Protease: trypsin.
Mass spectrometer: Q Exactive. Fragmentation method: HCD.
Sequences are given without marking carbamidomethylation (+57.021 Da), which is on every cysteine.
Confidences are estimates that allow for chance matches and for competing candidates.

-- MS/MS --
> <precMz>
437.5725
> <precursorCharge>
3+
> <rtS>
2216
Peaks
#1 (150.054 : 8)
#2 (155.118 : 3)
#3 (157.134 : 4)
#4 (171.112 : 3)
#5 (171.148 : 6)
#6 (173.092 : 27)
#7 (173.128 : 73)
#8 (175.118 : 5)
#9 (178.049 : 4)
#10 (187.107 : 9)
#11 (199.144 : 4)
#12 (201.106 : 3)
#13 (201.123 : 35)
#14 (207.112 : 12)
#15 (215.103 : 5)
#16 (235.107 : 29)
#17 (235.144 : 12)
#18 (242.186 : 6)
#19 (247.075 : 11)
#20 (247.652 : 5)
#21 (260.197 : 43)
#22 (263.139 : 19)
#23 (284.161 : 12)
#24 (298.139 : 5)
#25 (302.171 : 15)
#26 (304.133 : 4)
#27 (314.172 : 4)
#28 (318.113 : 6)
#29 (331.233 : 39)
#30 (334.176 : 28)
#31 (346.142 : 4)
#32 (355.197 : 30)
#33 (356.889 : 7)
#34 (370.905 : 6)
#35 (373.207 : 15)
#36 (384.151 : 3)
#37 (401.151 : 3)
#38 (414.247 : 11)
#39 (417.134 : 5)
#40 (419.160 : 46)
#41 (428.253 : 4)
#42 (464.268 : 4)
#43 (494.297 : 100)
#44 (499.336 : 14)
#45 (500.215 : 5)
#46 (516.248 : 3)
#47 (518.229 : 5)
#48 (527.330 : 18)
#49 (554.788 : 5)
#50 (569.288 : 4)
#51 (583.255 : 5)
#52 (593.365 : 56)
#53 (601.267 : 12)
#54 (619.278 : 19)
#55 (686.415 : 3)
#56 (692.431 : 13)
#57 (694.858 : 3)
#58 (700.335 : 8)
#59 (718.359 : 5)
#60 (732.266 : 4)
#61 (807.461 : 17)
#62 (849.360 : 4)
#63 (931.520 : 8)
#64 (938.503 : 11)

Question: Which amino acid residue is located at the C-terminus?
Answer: Lysine (K)

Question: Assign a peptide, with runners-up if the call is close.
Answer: {"TVTAMDVVYALK": "firm, 99%"}

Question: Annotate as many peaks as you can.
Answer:
260.197: y2
331.233: y3
494.297: y4
247.652: y4^2
593.365: y5
692.431: y6
807.461: y7
938.503: y8
201.123: b2
302.171: b3
373.207: b4
619.278: b6
242.186: y2-18
284.161: b3-18
355.197: b4-18
601.267: b6-18
700.335: b7-18
173.128: a2
171.148: int. VV-28
173.092: int. TA
187.107: int. DV-28
199.144: int. VV
207.112: int. YA-28
215.103: int. DV
235.107: int. YA
235.144: int. VY-28
247.075: int. MD
263.139: int. VY
304.133: int. TAM
314.172: int. DVV
318.113: int. AMD
334.176: int. VYA
346.142: int. MDV
419.160: int. TAMD